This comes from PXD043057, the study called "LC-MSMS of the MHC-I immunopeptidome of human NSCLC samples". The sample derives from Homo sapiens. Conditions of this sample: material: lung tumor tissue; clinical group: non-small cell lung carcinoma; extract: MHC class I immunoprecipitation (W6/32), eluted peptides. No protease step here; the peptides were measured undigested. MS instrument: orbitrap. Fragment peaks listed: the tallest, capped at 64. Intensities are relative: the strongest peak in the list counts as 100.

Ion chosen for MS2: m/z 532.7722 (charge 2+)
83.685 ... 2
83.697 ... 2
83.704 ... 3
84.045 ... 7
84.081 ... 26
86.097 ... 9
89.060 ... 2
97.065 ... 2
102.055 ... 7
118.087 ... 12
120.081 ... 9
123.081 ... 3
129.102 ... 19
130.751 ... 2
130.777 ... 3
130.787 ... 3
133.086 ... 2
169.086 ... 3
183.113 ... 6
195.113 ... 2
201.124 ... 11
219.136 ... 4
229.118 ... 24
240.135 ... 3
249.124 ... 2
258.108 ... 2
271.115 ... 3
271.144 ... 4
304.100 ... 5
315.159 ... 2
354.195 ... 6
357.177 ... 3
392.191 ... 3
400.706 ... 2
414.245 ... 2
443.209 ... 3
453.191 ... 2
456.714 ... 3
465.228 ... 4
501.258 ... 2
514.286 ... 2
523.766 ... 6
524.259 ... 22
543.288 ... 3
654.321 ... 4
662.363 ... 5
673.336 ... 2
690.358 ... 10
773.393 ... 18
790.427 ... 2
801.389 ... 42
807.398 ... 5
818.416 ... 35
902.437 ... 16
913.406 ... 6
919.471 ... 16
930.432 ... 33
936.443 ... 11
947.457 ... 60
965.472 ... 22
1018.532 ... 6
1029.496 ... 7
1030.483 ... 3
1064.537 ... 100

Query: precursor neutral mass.
Taking the proton mass 1.00728 off the m/z and then multiplying by 2 gives 1063.530 Da.

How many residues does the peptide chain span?
8 residues.

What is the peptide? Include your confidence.
KEREFQEV (99%)

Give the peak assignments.
1064.537: p; 947.457: b7; 801.389: b6-NH3; 818.416: b6; 930.432: b7-NH3; 84.081: imm. K-NH3; 229.118: y2-H2O; 524.259: p-NH3 2+; 118.087: y1; 936.443: y7; 690.358: b5; 120.081: imm. F; 102.055: imm. E; 84.045: imm. E-H2O; 523.766: p-H2O 2+; 807.398: y6; 662.363: a5; 465.228: b7-H2O 2+; 543.288: b4; 240.135: b2-H2O; 357.177: y3-H2O; 400.706: b6-H2O 2+; 414.245: b3; 258.108: internal QE; 673.336: b5-NH3